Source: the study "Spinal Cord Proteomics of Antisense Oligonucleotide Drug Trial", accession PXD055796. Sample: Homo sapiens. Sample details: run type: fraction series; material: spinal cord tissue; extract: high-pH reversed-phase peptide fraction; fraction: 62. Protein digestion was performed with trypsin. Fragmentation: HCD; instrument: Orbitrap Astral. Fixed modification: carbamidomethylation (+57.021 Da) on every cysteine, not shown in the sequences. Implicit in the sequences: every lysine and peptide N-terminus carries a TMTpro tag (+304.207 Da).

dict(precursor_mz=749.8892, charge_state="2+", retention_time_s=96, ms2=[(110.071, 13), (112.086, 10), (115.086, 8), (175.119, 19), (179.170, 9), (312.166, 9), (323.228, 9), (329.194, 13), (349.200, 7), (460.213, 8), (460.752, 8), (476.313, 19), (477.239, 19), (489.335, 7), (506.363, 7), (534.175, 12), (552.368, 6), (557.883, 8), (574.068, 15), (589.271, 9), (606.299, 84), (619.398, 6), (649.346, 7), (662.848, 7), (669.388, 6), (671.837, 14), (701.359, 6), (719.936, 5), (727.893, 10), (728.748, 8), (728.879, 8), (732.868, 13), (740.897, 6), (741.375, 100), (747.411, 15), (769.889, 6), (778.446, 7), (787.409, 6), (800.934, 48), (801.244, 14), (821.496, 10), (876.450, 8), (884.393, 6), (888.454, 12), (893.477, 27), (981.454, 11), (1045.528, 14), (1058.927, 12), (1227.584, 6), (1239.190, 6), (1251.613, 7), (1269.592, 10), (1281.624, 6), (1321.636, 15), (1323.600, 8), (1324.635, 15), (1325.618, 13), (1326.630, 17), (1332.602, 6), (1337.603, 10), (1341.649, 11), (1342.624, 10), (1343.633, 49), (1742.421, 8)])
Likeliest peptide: GRPYDYNGPR
Chance of being right: 99%
Modifications: only the fixed ones
Calculated mass: 1497.7649 Da
Bond coverage: 7 of 9
Taxon: Homo sapiens
Order not shown by the fragments: G1-R2, Y6-N7
Fragment ions: precursor-17^2 (741.375), y5 (606.299), b5 (893.477), y1 (175.119), b9 (1324.635), y3 (329.194), y8 (981.454), imm(R-17) (112.086), y3-17 (312.166), y5-17 (589.271), b5-17 (876.450), b4 (778.446), y7 (884.393), b8 (1227.584), precursor-18^2 (740.897)